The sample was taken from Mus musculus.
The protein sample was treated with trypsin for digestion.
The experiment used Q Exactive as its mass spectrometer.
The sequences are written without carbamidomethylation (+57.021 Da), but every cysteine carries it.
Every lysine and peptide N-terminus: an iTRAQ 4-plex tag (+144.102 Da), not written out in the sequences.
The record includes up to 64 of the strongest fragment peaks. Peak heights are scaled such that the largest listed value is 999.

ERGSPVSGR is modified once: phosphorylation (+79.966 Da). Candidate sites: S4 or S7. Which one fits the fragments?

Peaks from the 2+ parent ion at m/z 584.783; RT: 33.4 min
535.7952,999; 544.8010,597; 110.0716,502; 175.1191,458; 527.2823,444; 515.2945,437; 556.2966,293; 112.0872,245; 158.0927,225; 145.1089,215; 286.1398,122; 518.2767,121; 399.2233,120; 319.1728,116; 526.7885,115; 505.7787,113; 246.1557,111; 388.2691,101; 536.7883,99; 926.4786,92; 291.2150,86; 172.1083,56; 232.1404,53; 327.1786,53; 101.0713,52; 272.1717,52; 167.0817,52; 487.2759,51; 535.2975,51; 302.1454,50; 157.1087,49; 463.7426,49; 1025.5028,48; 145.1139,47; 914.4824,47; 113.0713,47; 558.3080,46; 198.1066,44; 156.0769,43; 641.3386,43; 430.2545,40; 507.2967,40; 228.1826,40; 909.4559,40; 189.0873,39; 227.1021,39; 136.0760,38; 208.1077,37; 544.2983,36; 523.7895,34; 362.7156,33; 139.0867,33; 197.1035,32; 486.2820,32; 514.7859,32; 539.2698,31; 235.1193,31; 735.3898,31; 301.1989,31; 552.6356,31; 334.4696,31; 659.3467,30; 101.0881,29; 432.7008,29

Agreement with y3 at 319.1728 and y5 at 515.2945 is found for S4 but not for S7. Site: S4. Peptide: ERGS[Phospho]PVSGR.

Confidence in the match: confident, 99%
Interpreted peaks: y1 at 175.1191, y2 at 232.1404, y3 at 319.1728, y5 at 515.2945, b2 at 430.2545, b3 at 487.2759, y1-H2O at 157.1087, y1-NH3 at 158.0927, y3-NH3 at 302.1454, y7-H3PO4 at 641.3386, y8-H3PO4++ at 399.2233, b4-H3PO4 at 556.2966, b5-H3PO4++ at 327.1786, a1 at 246.1557, precursor-H3PO4++ at 535.7952, imm. R-NH3 at 112.0872, cleaved tag at 145.1089